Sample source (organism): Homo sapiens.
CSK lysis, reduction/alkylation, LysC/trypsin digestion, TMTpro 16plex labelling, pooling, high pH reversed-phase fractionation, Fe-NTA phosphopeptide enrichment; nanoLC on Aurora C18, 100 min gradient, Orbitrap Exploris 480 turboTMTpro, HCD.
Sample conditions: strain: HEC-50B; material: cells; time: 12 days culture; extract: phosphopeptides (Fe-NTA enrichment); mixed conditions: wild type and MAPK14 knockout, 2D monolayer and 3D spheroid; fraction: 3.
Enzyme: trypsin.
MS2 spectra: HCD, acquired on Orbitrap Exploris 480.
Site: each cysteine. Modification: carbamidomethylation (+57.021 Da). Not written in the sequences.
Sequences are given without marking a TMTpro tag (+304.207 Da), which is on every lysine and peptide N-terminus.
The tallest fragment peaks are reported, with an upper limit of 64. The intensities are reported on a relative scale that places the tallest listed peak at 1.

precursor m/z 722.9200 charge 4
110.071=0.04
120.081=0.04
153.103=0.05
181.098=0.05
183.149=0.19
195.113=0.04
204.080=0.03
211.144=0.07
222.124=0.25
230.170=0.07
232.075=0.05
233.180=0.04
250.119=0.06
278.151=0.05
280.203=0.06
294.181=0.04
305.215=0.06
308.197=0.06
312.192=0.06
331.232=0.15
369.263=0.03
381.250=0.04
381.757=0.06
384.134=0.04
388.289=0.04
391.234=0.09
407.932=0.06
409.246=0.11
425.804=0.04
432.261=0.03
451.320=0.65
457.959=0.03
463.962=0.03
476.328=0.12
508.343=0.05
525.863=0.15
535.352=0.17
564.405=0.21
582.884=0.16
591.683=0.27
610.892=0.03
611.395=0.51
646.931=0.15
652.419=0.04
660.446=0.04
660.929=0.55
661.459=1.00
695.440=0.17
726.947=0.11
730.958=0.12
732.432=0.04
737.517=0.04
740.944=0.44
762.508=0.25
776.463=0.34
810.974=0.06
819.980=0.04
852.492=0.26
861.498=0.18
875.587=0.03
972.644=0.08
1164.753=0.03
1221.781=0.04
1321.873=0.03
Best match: KLTVNGVCAST(+79.97)PPLTPIK
P(correct): 0.75
Not ruled out: KLTVNGVCAS(+79.97)TPPLTPIK (0.20)
These differ only in where the modification sits.
From protein: ERBB receptor feedback inhibitor 1 (ERRFI1, Q9UJM3); Residues: 117-134; Taxon: Homo sapiens; Neutral mass: 2887.651 Da
What each peak is for the first candidate:
183.149 int(PL-CO)
195.113 int(PP)
204.080 int(CA-CO)
211.144 int(PL)
232.075 int(CA)
294.181 int(PLT-H2O)
305.215 tag ion
308.197 int(PPL)
312.192 int(PLT)
331.232 y3²⁺
369.263 b1²⁺
381.757 y4²⁺
409.246 int(PPLT)
425.804 b2²⁺
451.320 y1
476.328 b3²⁺
525.863 b4²⁺
535.352 y7²⁺
564.405 y2
582.884 b5²⁺
611.395 b6²⁺
652.419 b7-NH3²⁺
660.929 b7²⁺
661.459 y3
732.432 b8-NH3²⁺
737.517 b1
740.944 b8²⁺
762.508 y4
776.463 b9²⁺
810.974 b10-H2O²⁺
819.980 b10²⁺
861.498 b11-H3PO4²⁺
875.587 y5
972.644 y6
1164.753 b5
1221.781 b6